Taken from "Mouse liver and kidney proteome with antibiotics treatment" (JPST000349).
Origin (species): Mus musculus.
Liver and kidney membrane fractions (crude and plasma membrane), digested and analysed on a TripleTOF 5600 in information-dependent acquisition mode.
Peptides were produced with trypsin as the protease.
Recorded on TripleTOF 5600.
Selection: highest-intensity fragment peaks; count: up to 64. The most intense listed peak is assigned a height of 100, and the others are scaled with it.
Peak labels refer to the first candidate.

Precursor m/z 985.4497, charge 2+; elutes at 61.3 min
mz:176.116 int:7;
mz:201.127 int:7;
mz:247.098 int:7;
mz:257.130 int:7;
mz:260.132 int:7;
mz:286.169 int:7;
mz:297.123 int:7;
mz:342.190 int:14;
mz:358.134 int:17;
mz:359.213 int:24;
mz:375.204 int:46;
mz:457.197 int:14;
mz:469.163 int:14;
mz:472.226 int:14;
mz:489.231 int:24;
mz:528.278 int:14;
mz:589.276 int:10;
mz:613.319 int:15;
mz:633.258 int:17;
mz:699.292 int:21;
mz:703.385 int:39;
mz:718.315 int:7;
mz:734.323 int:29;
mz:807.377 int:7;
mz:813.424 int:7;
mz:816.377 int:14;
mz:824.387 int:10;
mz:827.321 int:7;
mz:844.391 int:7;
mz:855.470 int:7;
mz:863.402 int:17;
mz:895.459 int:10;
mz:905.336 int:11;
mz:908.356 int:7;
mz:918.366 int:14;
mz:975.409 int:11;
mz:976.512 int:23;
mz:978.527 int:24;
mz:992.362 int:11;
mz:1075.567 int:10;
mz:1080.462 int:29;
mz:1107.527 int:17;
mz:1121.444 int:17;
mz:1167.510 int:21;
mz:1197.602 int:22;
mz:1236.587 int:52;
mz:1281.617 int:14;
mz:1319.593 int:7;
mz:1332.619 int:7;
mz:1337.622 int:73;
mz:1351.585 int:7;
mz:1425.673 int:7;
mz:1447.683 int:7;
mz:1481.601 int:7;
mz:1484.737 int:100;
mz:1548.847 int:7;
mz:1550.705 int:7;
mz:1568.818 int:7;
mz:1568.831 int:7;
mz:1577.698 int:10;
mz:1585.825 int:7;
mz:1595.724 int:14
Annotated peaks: 375.204 is y3 +PMK | 703.385 is y6 +TLN | 1236.587 is y10 | 1337.622 is y11 +T | 1484.737 is y12 +F | 358.134 is b4 | 633.258 is b6 +QF | 734.323 is b7 +T | 1595.724 is b14 | 472.226 is y4-NH3 | 813.424 is y7-H2O | 469.163 is b5-NH3 | 1121.444 is b10-H2O | 1577.698 is b14-H2O
Matches:
  DGGQQFTEEFQTLNPMK, 90%
Elemental formula: C85H128N22O30S; Calculated monoisotopic mass: 1968.8887 Da; Precursor mass error: -2.0 ppm; Bonds covered: 6 of 16; Protein match: Maleylacetoacetate isomerase (Gstz1, Q9WVL0); Position in protein: 41-57; Species: Mus musculus; Observed mass: 1968.885 Da